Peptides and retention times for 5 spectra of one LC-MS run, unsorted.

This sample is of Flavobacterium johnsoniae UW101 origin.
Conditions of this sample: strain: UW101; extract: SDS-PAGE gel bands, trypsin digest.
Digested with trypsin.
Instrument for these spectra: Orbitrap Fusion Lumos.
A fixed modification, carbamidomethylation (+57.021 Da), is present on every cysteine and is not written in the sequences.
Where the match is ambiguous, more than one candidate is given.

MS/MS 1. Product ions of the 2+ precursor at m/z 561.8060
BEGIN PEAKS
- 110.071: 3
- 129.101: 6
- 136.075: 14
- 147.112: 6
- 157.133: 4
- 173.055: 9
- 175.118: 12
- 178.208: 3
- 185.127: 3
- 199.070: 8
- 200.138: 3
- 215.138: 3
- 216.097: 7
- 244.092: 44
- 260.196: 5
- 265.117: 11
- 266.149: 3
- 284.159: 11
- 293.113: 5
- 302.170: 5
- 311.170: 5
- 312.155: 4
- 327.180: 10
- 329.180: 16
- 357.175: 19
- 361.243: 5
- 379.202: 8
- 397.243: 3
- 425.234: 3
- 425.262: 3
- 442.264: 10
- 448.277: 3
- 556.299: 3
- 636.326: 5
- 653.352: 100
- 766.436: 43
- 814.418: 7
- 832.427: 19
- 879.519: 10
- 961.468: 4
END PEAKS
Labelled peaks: immonium H = 110.07 | int AI-28 = 157.13 | b2 = 173.06 | y1 = 175.12 | int AI = 185.13 | a3 = 216.10 | b3 = 244.09 | y5(2+) = 327.18 | a4 = 329.18 | b4 = 357.18 | y3 = 425.26 | y4 = 556.30 | y5-17 = 636.33 | y5 = 653.35 | y6 = 766.44 | y7 = 879.52
Putative IDs: {"N(+0.98)GAILPMLHR": 0.98}
RT: 39.5 min

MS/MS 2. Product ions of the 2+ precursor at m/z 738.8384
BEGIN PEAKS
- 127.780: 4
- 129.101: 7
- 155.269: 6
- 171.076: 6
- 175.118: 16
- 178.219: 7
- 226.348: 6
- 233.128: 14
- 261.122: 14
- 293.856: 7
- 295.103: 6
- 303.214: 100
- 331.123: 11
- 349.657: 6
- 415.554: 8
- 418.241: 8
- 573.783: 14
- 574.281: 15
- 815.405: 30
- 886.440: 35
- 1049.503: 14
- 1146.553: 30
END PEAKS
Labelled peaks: y1 = 175.12 | int PY-28 = 233.13 | int PY = 261.12 | y2 = 303.21 | b3 = 331.12 | y3 = 418.24 | y9(2+) = 573.78 | y9(2+) iso1 = 574.28 | y6 = 815.41 | y7 = 886.44 | y8 = 1049.50 | y9 = 1146.55
Putative IDs: {"ESNPYASFYN(+0.98)KR": 0.99}
RT: 29.1 min

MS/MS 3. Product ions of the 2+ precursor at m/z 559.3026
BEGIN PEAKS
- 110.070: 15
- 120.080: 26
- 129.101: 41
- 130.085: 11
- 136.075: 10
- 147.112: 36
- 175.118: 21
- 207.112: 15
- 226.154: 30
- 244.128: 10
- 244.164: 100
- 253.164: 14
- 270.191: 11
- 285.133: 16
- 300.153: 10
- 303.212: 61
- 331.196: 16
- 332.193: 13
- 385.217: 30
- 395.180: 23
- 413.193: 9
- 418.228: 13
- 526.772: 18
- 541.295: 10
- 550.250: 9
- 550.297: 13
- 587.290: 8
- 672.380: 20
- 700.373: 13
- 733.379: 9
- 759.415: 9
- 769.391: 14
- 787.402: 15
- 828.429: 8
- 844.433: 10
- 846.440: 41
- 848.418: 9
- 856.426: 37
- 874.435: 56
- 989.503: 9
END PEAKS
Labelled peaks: y1-18 = 129.10 | y1-17 = 130.09 | y1 = 147.11 | y2-18 = 226.15 | y2 = 244.16 | b2-17 = 253.16 | b2 = 270.19 | y3 = 331.20 | b3 = 385.22 | y4 = 418.23 | prec-18(2+) = 550.30 | b4 = 587.29 | a5 = 672.38 | b5 = 700.37 | y6 = 733.38 | a6 = 759.42 | b6-18 = 769.39 | b6 = 787.40 | a7 = 846.44 | y7 = 848.42 | b7-18 = 856.43 | b7 = 874.44
Putative IDs: {"LRDW(+15.99)ISSPK": 0.90}
RT: 27.6 min

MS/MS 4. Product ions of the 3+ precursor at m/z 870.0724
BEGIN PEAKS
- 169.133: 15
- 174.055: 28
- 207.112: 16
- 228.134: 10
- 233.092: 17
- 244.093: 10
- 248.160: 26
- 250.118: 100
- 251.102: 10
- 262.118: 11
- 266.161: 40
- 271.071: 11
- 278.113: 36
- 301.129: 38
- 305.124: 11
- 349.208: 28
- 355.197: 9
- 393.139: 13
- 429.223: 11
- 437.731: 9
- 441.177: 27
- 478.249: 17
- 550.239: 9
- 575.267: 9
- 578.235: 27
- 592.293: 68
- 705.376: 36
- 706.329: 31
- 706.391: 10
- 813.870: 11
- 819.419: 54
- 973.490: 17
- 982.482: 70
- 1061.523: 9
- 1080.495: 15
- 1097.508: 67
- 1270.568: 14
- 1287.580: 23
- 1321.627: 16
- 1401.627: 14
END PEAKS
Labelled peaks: int NI = 228.13 | int NE = 244.09 | y2 = 248.16 | a2 = 250.12 | int FN = 262.12 | int HK = 266.16 | b2 = 278.11 | int YH = 301.13 | int NW(+3.99) = 305.12 | y3 = 349.21 | int PVAS = 355.20 | int DYN = 393.14 | int YHK = 429.22 | b3 = 441.18 | y4 = 478.25 | a4 = 550.24 | y5-17 = 575.27 | b4 = 578.24 | y5 = 592.29 | y6 = 705.38 | b5 = 706.33 | b13(2+) = 813.87 | y7 = 819.42 | b8 = 973.49 | y8 = 982.48 | y9 = 1097.51 | y10-17 = 1270.57 | y10 = 1287.58 | b11 = 1321.63 | y11 = 1401.63
Putative IDs: {"NYYHKPVASFNW(+3.99)DYNINETTK": 0.90}
RT: 34.0 min

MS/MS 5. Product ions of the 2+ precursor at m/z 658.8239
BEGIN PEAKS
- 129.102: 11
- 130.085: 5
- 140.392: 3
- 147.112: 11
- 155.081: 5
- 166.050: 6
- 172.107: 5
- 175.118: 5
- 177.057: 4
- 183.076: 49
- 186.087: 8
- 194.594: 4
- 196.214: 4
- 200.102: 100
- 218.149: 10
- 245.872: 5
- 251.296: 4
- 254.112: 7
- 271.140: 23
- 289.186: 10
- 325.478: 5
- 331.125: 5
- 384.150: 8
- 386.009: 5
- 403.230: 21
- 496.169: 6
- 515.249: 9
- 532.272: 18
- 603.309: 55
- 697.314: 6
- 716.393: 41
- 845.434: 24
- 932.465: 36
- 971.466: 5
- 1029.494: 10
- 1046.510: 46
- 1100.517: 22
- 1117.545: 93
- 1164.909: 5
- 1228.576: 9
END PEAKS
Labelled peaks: y1-18 = 129.10 | y1-17 = 130.09 | y1 = 147.11 | a2 = 172.11 | b2-17 = 183.08 | int AN = 186.09 | b2 = 200.10 | y2 = 218.15 | b3-17 = 254.11 | b3 = 271.14 | y3 = 289.19 | int NSE = 331.13 | y4 = 403.23 | y5-17 = 515.25 | y5 = 532.27 | y6 = 603.31 | b7-17 = 697.31 | y7 = 716.39 | y8 = 845.43 | y9 = 932.47 | y10 = 1046.51 | y11-17 = 1100.52 | y11 = 1117.55 | y12-17 = 1228.58
Putative IDs: {"AQANSEIAENAAK": 0.99}
RT: 22.5 min